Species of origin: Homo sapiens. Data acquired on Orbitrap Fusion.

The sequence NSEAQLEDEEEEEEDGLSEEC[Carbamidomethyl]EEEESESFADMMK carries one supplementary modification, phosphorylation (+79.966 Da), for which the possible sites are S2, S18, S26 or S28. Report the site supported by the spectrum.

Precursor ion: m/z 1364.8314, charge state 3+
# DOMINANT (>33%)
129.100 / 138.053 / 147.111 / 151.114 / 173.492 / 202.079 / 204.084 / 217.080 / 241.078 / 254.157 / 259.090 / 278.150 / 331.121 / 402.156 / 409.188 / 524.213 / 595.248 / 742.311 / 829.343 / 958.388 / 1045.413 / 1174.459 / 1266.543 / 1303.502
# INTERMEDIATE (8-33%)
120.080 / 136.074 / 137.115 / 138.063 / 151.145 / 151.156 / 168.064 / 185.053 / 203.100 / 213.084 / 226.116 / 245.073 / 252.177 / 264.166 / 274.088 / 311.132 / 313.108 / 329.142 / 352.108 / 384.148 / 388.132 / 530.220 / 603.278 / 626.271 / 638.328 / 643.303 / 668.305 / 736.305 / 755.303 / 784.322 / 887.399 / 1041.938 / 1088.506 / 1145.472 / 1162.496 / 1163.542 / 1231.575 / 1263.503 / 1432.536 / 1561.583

Placement on S18 fits y9 at 1045.413, y10 at 1174.459 and y11 at 1303.502; placement on S26 does not. Judged by y7 at 829.343, y9 at 1045.413 and y10 at 1174.459, the fit is to S18 and not to S28. The evidence from b2 at 202.079, b3 at 331.121 and b4 at 402.156 fits S18 and not S2. Assigned site S18: NSEAQLEDEEEEEEDGLS[Phospho]EEC[Carbamidomethyl]EEEESESFADMMK.

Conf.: firm
Annotated peaks: Imm-F (120.080); y1-H2O (129.100); y1 (147.111); b2-NH3 (185.053); b2 (202.079); int(SE) (217.080); int(EE-H2O) (241.078); int(ED) (245.073); int(EE) (259.090); y2 (278.150); int(EAQ-H2O) (311.132); b3-H2O (313.108); int(EAQ) (329.142); b3 (331.121); b4-H2O (384.148); int(EEE) (388.132); b4 (402.156); y3 (409.188); y4 (524.213); b5 (530.220); y5 (595.248); b6-NH3 (626.271); b6 (643.303); y6 (742.311); b7-NH3 (755.303); y7 (829.343); y8 (958.388); y9 (1045.413); y10 (1174.459); y11 (1303.502); y12 (1432.536); y13 (1561.583)